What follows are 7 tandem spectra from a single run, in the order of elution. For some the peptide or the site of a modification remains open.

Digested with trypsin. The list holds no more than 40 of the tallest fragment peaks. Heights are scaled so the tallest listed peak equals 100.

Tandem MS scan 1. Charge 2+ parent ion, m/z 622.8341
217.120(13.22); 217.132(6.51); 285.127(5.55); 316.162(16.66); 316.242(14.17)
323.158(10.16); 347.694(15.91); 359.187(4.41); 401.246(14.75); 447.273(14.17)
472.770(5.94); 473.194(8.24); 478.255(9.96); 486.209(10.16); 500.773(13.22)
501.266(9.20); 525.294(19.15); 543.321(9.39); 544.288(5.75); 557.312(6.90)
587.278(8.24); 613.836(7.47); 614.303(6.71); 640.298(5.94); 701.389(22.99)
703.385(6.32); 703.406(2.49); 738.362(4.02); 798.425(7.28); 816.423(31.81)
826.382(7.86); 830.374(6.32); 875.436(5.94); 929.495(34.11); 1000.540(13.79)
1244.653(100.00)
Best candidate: MIALDGTPNKGK, probability 99%
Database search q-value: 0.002
Peak identities: 543.321 (y5), 701.389 (y7), 816.423 (y8), 929.495 (y9), 1000.540 (y10), 500.773 (y10++), 557.312 (y11++), 316.162 (b3), 217.132 (a2), 613.836 (parent-H2O++), 1244.653 (parent)

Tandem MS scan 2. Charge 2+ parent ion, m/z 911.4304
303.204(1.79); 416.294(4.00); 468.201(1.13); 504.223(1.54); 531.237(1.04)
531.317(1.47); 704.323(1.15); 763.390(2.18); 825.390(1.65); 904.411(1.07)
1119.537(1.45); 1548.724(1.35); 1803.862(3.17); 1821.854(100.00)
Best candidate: TATTEQAQ[Deamidated]EVC[Carbamidomethyl]ADIRK, probability 80%
Peak identities: 416.294 (y3), 531.317 (y4), 1119.537 (y9), 1548.724 (y13), 825.390 (y14++), 504.223 (b5), 1821.854 (parent)

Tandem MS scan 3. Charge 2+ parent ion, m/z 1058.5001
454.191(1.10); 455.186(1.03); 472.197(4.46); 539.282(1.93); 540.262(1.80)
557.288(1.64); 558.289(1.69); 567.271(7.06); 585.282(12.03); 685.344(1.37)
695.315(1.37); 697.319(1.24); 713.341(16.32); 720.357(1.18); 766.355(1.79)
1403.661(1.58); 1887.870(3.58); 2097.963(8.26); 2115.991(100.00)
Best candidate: EVENIQPTEEEVNEEISK, probability 60%
Peak identities: 766.355 (y13++), 1887.870 (y16), 472.197 (b4), 585.282 (b5), 713.341 (b6), 454.191 (b4-H2O), 567.271 (b5-H2O), 557.288 (a5), 685.344 (a6)

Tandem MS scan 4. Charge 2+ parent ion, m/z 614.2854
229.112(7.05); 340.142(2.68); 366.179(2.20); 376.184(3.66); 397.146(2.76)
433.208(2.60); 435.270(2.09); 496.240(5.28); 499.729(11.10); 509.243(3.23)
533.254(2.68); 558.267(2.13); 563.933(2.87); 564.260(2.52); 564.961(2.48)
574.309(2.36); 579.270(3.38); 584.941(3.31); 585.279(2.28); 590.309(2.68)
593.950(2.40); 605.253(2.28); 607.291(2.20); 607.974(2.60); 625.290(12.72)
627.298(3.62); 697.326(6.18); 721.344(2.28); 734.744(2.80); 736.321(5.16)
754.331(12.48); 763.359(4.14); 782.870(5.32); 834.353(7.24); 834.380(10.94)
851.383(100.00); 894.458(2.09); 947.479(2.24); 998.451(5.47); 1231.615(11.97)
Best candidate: DLFPEESFSR selected as M+1, probability 90%
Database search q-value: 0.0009
Peak identities: 625.290 (y5), 754.331 (y6), 851.383 (y7), 998.451 (y8), 499.729 (y8++), 376.184 (b3), 736.321 (y6-H2O), 834.353 (y7-NH3)

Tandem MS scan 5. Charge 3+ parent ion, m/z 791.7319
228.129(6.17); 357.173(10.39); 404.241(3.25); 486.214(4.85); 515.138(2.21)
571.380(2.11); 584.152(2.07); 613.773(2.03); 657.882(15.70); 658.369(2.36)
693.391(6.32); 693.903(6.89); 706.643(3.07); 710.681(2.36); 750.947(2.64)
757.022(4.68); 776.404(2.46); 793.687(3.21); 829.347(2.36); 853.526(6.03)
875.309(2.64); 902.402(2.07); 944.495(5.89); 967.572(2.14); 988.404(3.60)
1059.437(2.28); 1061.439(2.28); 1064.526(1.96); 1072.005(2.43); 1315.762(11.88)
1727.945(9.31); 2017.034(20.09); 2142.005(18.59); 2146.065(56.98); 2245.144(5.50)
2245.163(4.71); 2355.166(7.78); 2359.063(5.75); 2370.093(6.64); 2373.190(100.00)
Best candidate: [Carbamidomethyl]-AVEEC[Carbamidomethyl]NDLAPLHNPANLIGIR, probability 85%
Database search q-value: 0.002
Peak identities: 853.526 (y8), 967.572 (y9), 657.882 (y12++), 693.391 (y13++), 1727.945 (y16), 944.495 (y17++), 2017.034 (y18), 2146.065 (y19), 2245.144 (y20), 357.173 (b3), 486.214 (b4), 875.309 (b7), 988.404 (b8), 1059.437 (b9), 1064.526 (y19-H2O++), 2373.190 (parent)

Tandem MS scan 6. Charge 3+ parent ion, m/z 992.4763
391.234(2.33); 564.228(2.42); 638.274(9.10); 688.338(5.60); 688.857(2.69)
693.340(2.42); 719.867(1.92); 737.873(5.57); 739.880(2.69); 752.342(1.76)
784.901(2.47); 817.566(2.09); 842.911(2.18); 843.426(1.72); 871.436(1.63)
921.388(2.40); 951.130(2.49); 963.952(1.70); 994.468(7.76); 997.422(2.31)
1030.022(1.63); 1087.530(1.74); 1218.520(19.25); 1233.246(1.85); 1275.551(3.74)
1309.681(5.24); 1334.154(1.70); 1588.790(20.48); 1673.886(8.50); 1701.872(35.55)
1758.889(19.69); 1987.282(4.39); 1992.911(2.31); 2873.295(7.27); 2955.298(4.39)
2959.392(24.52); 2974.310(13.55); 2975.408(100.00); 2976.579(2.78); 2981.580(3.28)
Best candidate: no reliable match

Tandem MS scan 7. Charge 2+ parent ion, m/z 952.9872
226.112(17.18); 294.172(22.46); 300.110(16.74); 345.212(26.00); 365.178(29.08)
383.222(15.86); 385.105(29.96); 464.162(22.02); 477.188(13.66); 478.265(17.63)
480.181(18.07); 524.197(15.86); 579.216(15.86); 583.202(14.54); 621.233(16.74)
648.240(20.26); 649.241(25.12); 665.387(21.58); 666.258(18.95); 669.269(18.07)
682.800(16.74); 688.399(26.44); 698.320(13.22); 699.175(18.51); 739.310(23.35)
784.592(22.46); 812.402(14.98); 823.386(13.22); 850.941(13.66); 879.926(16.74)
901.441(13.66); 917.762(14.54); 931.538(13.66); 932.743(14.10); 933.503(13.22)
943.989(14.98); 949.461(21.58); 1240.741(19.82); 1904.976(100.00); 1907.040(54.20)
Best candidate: [Carbamyl]-GFMEASPVLLEPIISMK, probability 35%
Peak identities: 365.178 (y3), 478.265 (y4), 688.399 (y6), 579.216 (b5), 666.258 (b6), 648.240 (b6-H2O), 943.989 (parent-H2O++), 1904.976 (parent)